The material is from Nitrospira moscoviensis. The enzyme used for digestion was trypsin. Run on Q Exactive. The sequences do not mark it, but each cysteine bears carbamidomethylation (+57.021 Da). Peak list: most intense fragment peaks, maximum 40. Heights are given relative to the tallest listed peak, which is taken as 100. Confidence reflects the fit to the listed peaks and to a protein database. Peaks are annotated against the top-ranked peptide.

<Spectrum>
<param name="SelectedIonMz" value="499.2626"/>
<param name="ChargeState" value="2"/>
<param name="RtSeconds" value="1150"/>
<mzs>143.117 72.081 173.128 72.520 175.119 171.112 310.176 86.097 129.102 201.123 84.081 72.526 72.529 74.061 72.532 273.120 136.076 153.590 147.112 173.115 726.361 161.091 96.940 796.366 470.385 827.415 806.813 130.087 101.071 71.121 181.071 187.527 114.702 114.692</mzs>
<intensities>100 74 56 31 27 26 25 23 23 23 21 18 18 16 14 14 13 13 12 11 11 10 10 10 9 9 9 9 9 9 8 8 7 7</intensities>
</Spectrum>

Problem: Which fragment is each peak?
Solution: 147.112 y1; 310.176 y2; 726.361 y6; 827.415 y7; 171.112 b2; 129.102 y1-H2O; 130.087 y1-NH3; 143.117 a2; 173.128 int VT-CO; 201.123 int VT; 72.081 immonium V; 74.061 immonium T; 84.081 immonium K-NH3; 136.076 immonium Y

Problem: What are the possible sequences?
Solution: {"AVTSTVEYK": "high"}

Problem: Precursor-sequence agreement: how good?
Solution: Compared with the calculated m/z (499.2637), the error amounts to -2.1 ppm.

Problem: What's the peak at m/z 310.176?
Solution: Ion: y2. m/z: 310.176. Corresponds to the last 2 residues (YK), charge 1+.